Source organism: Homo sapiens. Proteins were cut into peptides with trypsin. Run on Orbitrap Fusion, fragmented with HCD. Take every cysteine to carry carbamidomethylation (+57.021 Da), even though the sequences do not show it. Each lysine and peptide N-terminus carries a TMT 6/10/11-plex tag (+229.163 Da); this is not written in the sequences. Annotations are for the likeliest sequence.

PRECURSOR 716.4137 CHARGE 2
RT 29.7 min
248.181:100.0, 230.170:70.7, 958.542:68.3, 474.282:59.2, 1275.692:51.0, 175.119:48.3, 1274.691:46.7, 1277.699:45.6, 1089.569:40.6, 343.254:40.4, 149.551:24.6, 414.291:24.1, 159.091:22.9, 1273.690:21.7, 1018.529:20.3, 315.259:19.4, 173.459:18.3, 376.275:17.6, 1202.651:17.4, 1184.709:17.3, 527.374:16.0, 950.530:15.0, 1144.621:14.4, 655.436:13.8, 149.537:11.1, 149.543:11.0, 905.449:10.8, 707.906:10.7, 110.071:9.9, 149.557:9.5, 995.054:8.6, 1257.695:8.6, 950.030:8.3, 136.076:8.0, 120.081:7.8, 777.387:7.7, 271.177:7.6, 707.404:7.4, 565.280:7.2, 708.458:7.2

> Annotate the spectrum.
  175.119 y1 +R
  474.282 y3 +WI
  777.387 y6 +TSD
  905.449 y7 +Q
  1018.529 y8 +L
  1089.569 y9 +A
  343.254 b1 +L
  414.291 b2 +A
  527.374 b3 +L
  655.436 b4 +Q
  958.542 b7 +TSD
  1144.621 b8 +W
  1257.695 b9 +I
  271.177 y2-NH3
  315.259 a1
  707.404 p-H2O^2+
  159.091 W immonium
  230.170 whole tag
  707.906 p-H2O^2+ M+1

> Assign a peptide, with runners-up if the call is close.
LALQTSDWIR
Match confidence: 0.99
Alternative assignments: none

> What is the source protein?
Nicotinamide/nicotinic acid mononucleotide adenylyltransferase 3 (NMNAT3, Q96T66), residues 70 to 79.

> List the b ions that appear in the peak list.
b1, b2, b3, b4, b7, b8 and b9.